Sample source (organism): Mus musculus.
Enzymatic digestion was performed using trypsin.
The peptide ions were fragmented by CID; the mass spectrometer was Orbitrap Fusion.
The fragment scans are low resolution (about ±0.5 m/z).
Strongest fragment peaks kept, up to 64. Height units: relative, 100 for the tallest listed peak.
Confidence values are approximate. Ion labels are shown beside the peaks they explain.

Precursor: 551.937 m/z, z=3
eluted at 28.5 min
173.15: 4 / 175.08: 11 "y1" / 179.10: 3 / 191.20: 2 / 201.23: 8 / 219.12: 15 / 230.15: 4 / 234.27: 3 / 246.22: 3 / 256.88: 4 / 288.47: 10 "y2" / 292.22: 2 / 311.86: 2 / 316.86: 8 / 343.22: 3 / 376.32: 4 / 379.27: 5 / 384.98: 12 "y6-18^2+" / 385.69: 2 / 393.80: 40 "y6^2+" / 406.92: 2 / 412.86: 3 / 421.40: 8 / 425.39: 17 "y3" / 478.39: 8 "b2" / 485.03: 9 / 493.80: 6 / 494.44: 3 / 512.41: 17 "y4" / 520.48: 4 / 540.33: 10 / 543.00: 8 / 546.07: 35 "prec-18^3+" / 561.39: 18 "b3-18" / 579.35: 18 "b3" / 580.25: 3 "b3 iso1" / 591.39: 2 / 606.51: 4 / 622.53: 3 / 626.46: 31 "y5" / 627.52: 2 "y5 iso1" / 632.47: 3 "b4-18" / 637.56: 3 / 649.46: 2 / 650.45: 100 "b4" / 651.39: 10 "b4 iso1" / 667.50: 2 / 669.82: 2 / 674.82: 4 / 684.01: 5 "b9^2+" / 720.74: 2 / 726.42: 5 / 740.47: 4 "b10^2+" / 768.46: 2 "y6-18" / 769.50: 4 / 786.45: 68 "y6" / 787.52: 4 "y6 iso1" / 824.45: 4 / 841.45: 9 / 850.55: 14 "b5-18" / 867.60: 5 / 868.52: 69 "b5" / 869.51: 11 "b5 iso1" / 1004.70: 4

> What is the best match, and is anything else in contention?
* [+229.1629]-TFTAW[+31.9898]C[+57.0215]NSHLR	90%

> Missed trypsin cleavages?
Missed sites: 0.

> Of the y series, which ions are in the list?
y1, y2, y3, y4, y5 and y6.

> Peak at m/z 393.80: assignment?
The ion observed at m/z 393.80 is y6^2+. It represents the last 6 residues (CNSHLR), charge 2+.

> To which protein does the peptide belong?
Alpha-actinin-1 (Actn1, Q7TPR4), residues 36 to 46; number of other genes with the same peptide: 3.